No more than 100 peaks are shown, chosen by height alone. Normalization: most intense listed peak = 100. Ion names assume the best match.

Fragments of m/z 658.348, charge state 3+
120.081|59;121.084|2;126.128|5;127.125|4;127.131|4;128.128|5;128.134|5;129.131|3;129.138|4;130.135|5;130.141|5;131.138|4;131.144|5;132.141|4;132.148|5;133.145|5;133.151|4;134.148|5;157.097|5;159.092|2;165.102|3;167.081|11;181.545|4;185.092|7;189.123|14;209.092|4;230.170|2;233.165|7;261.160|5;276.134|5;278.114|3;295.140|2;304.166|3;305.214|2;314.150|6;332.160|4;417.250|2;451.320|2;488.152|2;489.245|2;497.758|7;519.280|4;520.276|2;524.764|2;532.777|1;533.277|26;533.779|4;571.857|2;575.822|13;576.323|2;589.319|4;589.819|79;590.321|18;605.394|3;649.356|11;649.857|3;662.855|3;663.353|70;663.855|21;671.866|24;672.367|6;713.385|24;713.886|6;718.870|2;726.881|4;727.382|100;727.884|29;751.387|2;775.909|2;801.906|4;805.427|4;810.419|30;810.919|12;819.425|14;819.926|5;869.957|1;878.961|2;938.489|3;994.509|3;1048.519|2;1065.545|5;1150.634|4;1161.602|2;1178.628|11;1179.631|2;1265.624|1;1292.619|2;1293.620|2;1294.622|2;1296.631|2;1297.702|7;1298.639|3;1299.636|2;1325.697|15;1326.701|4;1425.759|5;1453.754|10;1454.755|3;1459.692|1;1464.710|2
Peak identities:
| m/z | ion |
|---|---|
| 727.382 | b9++ |
| 589.819 | b7++ |
| 663.353 | b8++ |
| 120.081 | immonium F |
| 810.419 | b11-H2O++ |
| 727.884 | b9++ 13C |
| 533.277 | b6++ |
| 663.855 | b8++ 13C |
| 590.321 | b7++ 13C |
| 1325.697 | b8 |
| 189.123 | y2 |
| 819.425 | b11++ |
| 810.919 | b11-H2O++ 13C |
| 167.081 | internal PS-H2O |
| 1178.628 | b7 |
| 1453.754 | b9 |
| 233.165 | internal IF-CO |
| 497.758 | b5++ |
| 1297.702 | a8 |
| 185.092 | internal PS |
| 314.150 | internal PSF-H2O |
| 1065.545 | b6 |
| 130.141 | tag reporter |
| 132.148 | tag reporter |
| 133.145 | tag reporter |
| 819.926 | b11++ 13C |
| 134.148 | tag reporter |
| 261.160 | internal IF |
| 130.135 | tag reporter |
| 128.134 | tag reporter |
| 276.134 | internal FQ |
| 1425.759 | a9 |
| 126.128 | tag reporter |
| 131.144 | tag reporter |
| 128.128 | tag reporter |
| 157.097 | internal PS-CO |
| 129.138 | tag reporter |
| 133.151 | tag reporter |
| 1150.634 | a7 |
| 1326.701 | b8 13C |
| 332.160 | internal PSF |
| 127.131 | tag reporter |
| 132.141 | tag reporter |
| 533.779 | b6++ 13C |
| 127.125 | tag reporter |
| 131.138 | tag reporter |
| 1454.755 | b9 13C |
| 129.131 | tag reporter |
| 994.509 | b5 |
| 1179.631 | b7 13C |
| 775.909 | b10++ |
| 520.276 | y5 |
| 1048.519 | b6-NH3 |
| 489.245 | b5-NH3++ |
| 305.214 | intact tag |
| 524.764 | b6-NH3++ |
| 121.084 | immonium F 13C |
| 751.387 | b3-NH3 |
| 718.870 | b9-NH3++ |
| 1161.602 | b7-NH3 |
Hits:
- (+304.21)-FRC(+57.02)PEAIFQPSFLG (0.50)
- (+304.21)-FRC(+57.02)PEALFQPSFLG (0.50)
Mass alone cannot separate the I and L versions.

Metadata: Sample species: Mus musculus. Sample details: material: cerebellum; tmt mix: wild type and Fmr1 knockout. The protease used was trypsin. Instrument = Orbitrap Eclipse; fragmentation = HCD.